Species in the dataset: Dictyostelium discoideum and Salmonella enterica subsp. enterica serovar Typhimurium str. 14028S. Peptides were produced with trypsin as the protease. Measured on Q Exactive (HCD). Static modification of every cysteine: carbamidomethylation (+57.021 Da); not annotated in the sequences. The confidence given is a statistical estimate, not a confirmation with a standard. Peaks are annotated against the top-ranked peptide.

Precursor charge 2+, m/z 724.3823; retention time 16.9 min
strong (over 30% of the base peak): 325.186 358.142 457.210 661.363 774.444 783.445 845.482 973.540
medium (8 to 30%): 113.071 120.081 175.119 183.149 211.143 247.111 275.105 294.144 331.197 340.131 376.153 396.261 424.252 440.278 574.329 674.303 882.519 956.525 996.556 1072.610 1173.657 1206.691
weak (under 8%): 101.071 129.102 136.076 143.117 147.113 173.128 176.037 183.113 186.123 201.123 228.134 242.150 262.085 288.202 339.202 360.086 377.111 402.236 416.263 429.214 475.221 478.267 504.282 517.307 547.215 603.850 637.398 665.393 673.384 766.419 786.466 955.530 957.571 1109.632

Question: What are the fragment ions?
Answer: y1 +R (175.119), y2 +L (288.202), y4 +GA (416.263), y5 +T (517.307), y6 +G (574.329), y7 +S (661.363), y8 +L (774.444), y9 +A (845.482), y10 +Q (973.540), y11 +V (1072.610), y12 +T (1173.657), b1 +(fo)-M(ox) (176.037), b2 +V (275.105), b3 +T (376.153), b4 +V (475.221), y10-H2O (955.530), y10-H2O(2+) (478.267), b3-H2O (358.142), b4-H2O (457.210), a2 (247.111), int. VT-CO (173.128), int. VT-H2O (183.113), int. VT (201.123), int. VQ (228.134), int. GAL (242.150), immonium Q (101.071)

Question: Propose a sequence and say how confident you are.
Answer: (fo)-M(ox)VTVQALSGTGALR (prob. 0.90)

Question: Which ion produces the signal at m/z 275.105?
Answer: At m/z 275.105: b2, corresponding to the first 2 residues (MV), charge 1+.

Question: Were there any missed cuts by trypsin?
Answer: Missed sites: 0.